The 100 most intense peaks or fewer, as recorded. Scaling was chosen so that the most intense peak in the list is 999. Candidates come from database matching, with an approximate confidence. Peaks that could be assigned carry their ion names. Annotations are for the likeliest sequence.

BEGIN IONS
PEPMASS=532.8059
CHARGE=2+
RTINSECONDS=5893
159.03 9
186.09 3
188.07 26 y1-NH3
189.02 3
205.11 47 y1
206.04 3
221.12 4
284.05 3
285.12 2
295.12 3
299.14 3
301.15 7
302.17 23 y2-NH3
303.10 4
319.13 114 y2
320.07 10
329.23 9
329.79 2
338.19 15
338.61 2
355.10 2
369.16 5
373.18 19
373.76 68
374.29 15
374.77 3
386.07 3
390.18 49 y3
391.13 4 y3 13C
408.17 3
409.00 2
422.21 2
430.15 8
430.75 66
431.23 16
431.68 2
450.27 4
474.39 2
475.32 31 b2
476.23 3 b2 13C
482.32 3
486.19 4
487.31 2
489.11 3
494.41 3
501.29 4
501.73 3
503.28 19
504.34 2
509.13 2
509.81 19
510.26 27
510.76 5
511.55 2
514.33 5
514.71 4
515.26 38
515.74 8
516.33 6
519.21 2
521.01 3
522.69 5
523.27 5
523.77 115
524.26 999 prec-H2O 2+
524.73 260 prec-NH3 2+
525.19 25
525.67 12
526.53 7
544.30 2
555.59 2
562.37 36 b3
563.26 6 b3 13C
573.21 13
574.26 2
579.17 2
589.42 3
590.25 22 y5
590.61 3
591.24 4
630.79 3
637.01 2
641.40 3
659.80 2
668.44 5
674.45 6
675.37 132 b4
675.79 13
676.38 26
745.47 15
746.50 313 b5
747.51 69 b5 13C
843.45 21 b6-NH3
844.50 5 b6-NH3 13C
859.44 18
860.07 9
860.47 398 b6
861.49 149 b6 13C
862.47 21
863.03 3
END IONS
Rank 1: (tmtpro)-GISLANW - 0.99
Elemental formula: C43[13C]7H78N10[15N]2O13 | Calculated monoisotopic mass: 1063.5987 Da | Bonds covered: 5 of 6 | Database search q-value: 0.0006 | Protein: Lysozyme C (LYZ, P30201)

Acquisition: Origin (species): Macaca mulatta. The sample: run type: fraction series; material: seminal fluid; mixed conditions: pre-THC, moderate THC, heavy THC and post-discontinuation samples plus pooled reference. Proteolysis: trypsin. Measured on Orbitrap Fusion. The fragment scans are low resolution (about ±0.5 m/z).